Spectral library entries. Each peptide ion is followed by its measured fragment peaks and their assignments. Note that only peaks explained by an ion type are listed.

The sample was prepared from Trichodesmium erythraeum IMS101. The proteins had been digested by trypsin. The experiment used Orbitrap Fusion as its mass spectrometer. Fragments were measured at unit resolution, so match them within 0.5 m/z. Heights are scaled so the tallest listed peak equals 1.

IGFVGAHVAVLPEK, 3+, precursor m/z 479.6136
143.1/0.13 [a2], 147.1/0.40 [y1], 171.1/0.22 [b2], 258.1/0.18 [y2-H2O], 276.1/0.20 [y2], 373.1/1.00 [y3], 374.1/0.21 [y3 iso1], 476.2/0.13 [b10²⁺], 634.3/0.16 [y12²⁺], 639.3/0.18 [y6-NH3],
656.3/0.36 [y6], 682.3/0.16 [b7], 755.4/0.27 [y7], 951.5/0.17 [b10], 1020.5/0.15 [y10]
Confidence: very high, 99%

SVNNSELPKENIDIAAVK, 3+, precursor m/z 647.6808
129.0/0.23 [y1-H2O], 147.0/0.24 [y1], 159.1/1.00 [a2], 187.0/0.24 [b2], 229.1/0.37 [y2-NH3], 317.1/0.31 [y3], 400.1/0.24 [y11³⁺], 501.2/0.27 [y5], 550.8/0.15 [y10²⁺], 599.3/0.50 [y11²⁺],
616.3/0.30 [y6], 972.5/0.34 [y9], 973.4/0.16 [y9 iso1], 1197.6/0.40 [y11], 1198.6/0.33 [y11 iso1]
Confidence: very high, 99%

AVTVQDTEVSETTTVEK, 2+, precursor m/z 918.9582
143.1/0.37 [a2], 171.1/0.32 [b2], 244.1/0.18 [a3], 254.2/1.00 [b3-H2O], 258.1/0.14 [y2-H2O], 272.1/0.77 [b3], 276.1/0.18 [y2], 343.1/0.16 [a4], 353.2/0.39 [b4-H2O], 354.2/0.13 [b4-H2O iso1],
371.2/0.10 [b4], 375.2/0.17 [y3], 476.2/0.25 [y4], 577.3/0.31 [y5], 678.3/0.38 [y6], 790.3/0.10 [y7-NH3], 807.3/0.28 [y7], 876.4/0.11 [y8-H2O], 894.3/0.94 [y8], 895.4/0.43 [y8 iso1],
993.5/0.47 [y9], 994.4/0.13 [y9 iso1], 1122.5/0.33 [y10], 1223.5/0.44 [y11], 1338.5/0.56 [y12], 1339.6/0.25 [y12 iso1], 1448.6/0.12 [y13-H2O], 1449.6/0.23 [y13-NH3], 1466.6/0.28 [y13], 1467.5/0.18 [y13 iso1]
Confidence: very high, 99%